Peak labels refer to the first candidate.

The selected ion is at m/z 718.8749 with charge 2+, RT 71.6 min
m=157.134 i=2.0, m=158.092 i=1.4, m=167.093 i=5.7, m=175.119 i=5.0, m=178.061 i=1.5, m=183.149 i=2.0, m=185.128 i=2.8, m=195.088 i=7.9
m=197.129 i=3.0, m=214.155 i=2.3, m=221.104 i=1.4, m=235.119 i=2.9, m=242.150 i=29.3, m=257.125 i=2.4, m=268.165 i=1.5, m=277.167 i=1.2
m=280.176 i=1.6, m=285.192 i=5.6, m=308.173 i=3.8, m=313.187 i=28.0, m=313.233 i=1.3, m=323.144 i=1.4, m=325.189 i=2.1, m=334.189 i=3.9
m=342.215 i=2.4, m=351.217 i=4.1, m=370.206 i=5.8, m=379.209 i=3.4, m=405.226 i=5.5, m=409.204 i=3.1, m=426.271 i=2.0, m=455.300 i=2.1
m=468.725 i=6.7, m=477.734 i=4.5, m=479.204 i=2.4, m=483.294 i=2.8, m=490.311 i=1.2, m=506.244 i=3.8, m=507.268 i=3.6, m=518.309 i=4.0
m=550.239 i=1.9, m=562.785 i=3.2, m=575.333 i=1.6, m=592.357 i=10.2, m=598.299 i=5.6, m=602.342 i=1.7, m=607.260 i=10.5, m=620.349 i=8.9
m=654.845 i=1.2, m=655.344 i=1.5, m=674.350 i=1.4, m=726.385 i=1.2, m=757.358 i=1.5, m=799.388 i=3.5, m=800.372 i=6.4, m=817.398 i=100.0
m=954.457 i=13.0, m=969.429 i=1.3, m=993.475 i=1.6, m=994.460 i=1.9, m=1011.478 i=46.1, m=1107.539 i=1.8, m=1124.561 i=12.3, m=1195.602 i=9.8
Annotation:
157.134 → int AI-CO
158.092 → y1-NH3
167.093 → int GH-CO
175.119 → y1
185.128 → int AI
195.088 → int GH
214.155 → a3
235.119 → int HP
242.150 → b3
268.165 → int PIG
285.192 → a4
308.173 → int IGH
313.187 → b4
379.209 → int AIGH
405.226 → int IGHP
409.204 → y8(2+)
426.271 → b5
455.300 → a6
468.725 → y9-H2O(2+)
477.734 → y9(2+)
479.204 → y4
483.294 → b6
506.244 → y10(2+)
550.239 → y5
562.785 → y11(2+)
592.357 → a7
598.299 → y12(2+)
602.342 → b7-H2O
607.260 → y6
620.349 → b7
654.845 → y13(2+)
655.344 → y13(2+) 13C
799.388 → y8-H2O
800.372 → y8-NH3
817.398 → y8
954.457 → y9
993.475 → y10-H2O
994.460 → y10-NH3
1011.478 → y10
1107.539 → y11-NH3
1124.561 → y11
1195.602 → y12
Suggested sequence: GAIAIGHPIGASGC[Carbamidomethyl]R, 0.99
Formula: C60H101N21O18S
Monoisotopic mass: 1435.7354 Da
Precursor mass error: -0.1 ppm
Taxon: Cupriavidus metallidurans
Precursor neutral mass: 1435.735 Da
Stretches of unproven order: G1-A2, P8-I9, S12-C14

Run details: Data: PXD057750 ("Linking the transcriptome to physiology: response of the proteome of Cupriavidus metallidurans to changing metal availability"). Material from Cupriavidus metallidurans CH34 was analysed. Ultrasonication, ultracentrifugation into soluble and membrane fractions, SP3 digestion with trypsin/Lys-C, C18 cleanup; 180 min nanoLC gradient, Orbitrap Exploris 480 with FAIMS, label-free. Sample details: medium: Tris-buffered mineral salt medium with sodium gluconate. The digest was prepared with trypsin. The peptide ions were fragmented by HCD; the mass spectrometer was Orbitrap Exploris 480.